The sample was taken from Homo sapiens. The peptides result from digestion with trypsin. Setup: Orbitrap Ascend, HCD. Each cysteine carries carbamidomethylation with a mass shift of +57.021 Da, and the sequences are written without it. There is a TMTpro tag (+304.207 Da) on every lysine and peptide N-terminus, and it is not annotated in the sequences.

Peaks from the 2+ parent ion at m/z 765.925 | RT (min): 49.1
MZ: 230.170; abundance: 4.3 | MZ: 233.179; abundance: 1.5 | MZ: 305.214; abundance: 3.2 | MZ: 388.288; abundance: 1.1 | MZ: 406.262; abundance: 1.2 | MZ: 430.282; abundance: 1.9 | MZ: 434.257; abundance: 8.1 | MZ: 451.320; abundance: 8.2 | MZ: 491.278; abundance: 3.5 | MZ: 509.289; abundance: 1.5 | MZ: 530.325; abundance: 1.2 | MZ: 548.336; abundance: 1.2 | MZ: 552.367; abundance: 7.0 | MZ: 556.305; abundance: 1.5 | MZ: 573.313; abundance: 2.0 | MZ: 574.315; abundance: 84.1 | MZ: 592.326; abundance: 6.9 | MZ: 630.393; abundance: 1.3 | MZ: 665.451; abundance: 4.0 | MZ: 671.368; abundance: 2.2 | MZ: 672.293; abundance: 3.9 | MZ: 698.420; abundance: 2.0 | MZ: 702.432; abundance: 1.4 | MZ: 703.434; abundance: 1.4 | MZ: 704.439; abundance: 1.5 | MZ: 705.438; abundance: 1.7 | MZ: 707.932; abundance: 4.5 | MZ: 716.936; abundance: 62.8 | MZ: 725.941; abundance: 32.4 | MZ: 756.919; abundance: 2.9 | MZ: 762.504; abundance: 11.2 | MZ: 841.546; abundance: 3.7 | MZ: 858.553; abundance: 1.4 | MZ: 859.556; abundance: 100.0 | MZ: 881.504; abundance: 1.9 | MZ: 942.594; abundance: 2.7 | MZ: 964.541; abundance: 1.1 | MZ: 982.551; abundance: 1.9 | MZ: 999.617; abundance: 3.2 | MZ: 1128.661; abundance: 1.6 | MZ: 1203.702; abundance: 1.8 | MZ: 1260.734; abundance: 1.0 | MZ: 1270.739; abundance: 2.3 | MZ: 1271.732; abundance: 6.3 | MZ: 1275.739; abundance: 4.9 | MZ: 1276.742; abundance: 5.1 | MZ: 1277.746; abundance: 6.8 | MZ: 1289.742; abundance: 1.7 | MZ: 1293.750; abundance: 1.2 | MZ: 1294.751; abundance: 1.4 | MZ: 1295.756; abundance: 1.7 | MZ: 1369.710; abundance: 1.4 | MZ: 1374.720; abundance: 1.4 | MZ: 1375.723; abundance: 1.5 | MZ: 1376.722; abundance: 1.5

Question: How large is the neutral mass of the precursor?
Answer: Using (m/z − 1.00728) × 2, the mass is 1529.835 Da.

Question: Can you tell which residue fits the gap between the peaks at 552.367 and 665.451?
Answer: The residue matching the gap of 113.084 is leucine or isoleucine (L/I), residue mass 113.084.

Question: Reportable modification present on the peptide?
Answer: Yes (phosphorylation on T3).

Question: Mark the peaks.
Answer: 305.214 = tag ion; 406.262 = a1; 430.282 = y5^2; 434.257 = b1; 451.320 = y1; 491.278 = b2; 552.367 = y2; 574.315 = b3-98; 665.451 = y3; 671.368 = b4-98; 672.293 = b3; 716.936 = prec-98^2; 756.919 = prec-18^2; 762.504 = y4; 841.546 = y5-18; 859.556 = y5; 881.504 = b6-98; 942.594 = y6-98; 982.551 = b7-98; 999.617 = y7-98

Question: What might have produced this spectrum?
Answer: EGT[Phospho]PPLTK - confident, 99%

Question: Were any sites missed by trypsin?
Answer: No.

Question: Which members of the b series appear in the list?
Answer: b1, b2 and b3.

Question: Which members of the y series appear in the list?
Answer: y1, y2, y3, y4 and y5.